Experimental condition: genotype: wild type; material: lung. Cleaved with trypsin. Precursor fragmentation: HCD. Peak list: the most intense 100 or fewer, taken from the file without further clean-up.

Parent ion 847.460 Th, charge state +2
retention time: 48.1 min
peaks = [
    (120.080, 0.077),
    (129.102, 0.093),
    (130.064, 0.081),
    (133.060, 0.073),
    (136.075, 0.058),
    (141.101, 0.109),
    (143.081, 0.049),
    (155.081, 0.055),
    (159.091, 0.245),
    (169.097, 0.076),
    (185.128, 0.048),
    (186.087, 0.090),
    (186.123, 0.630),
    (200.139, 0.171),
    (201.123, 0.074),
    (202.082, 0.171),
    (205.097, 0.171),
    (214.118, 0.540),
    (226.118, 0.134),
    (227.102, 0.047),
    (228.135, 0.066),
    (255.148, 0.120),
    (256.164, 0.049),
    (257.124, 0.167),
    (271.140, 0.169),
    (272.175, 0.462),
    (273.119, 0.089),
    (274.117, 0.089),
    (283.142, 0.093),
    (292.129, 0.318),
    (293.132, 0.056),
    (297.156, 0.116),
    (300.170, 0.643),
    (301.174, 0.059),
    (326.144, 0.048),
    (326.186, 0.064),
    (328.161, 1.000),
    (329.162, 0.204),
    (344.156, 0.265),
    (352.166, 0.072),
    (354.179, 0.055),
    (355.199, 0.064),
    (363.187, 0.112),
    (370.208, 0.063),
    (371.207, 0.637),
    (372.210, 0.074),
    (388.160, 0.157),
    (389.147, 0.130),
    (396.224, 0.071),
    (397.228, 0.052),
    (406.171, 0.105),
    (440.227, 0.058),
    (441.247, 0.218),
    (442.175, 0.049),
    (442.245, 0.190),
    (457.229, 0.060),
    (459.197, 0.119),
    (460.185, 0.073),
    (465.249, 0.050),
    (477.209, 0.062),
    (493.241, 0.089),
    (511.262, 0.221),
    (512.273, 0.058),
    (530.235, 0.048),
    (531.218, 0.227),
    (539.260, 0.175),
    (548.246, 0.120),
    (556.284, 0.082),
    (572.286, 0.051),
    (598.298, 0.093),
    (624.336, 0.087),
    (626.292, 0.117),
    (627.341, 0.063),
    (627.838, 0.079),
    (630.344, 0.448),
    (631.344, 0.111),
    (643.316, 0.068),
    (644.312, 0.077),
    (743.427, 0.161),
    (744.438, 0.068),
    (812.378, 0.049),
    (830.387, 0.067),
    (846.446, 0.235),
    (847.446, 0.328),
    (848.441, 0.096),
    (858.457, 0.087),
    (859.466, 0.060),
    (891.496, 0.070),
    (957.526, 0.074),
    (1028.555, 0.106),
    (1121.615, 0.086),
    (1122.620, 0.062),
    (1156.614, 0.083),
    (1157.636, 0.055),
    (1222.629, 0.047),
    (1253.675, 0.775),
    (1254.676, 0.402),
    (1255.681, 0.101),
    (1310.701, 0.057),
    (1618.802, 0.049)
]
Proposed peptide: [+57.0215]-GVNLPGAAVDLPAVSEK
Match confidence: 0.70
Observed mass: 1692.905 Da
Labelled peaks:
ion	m/z
b3	328.16
y13	1253.68
a3	300.17
a2	186.12
b2	214.12
y6	630.34
y13 isotope	1254.68
b4	441.25
b3 isotope	329.16
y7	743.43
int(PGA)	226.12
int(PGAA)	297.16
y3	363.19
y6 isotope	631.34
y10	1028.56
y13 2nd isotope	1255.68
y1-H2O	129.10
y8	858.46
y12	1156.61
y13++ isotope	627.84
y9	957.53
int(PGAAV)	396.22
int(PAVS)	355.20
y13++	627.34
y8 isotope	859.47
a3 isotope	301.17